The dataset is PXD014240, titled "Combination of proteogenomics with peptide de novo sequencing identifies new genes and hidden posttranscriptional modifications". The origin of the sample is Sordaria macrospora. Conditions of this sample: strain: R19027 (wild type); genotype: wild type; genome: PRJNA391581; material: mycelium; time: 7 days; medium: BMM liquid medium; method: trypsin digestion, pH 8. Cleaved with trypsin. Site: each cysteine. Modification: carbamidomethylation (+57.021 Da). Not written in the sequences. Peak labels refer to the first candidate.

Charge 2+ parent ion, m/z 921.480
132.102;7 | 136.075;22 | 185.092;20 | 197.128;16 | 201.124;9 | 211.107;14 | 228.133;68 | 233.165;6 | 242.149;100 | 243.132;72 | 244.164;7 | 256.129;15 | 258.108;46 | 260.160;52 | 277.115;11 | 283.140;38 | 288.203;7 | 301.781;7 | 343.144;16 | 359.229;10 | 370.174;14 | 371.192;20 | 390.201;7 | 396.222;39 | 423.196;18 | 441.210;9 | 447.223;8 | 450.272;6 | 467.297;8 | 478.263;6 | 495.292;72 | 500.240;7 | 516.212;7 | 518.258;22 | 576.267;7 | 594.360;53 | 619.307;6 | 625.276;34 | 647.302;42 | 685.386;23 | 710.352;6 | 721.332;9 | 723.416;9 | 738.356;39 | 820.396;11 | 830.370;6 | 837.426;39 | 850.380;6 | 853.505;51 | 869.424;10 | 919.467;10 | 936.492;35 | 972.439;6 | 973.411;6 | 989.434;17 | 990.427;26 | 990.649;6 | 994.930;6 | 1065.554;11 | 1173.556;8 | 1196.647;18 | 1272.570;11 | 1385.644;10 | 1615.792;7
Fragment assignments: 132.102 = y(1) | 242.149 = y(2)-H2O | 243.132 = y(2)-NH3 | 258.108 = b(3) | 260.160 = y(2) | 283.140 = int. PGQ | 343.144 = int. PNM | 359.229 = y(3) | 371.192 = b(4) | 390.201 = int. LFE | 396.222 = int. PGQL | 447.223 = int. ADLF | 495.292 = int. PGQLV | 518.258 = b(5) | 594.360 = int. PGQLVV | 619.307 = a(6) | 625.276 = int. PNMPGQ | 647.302 = b(6) | 853.505 = y(8) | 989.434 = b(9)
Top hit: AADLFEPNMPGQLVVQL
Certainty: 99%
Modifications: none
Elemental formula: C83H132N20O25S
Explained intensity: 54%
Bonds covered: 8 of 16
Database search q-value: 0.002
Peptide ends: one end was not made by the enzyme
Stretches of unproven order: A1-D3, P7-M9, P10-V14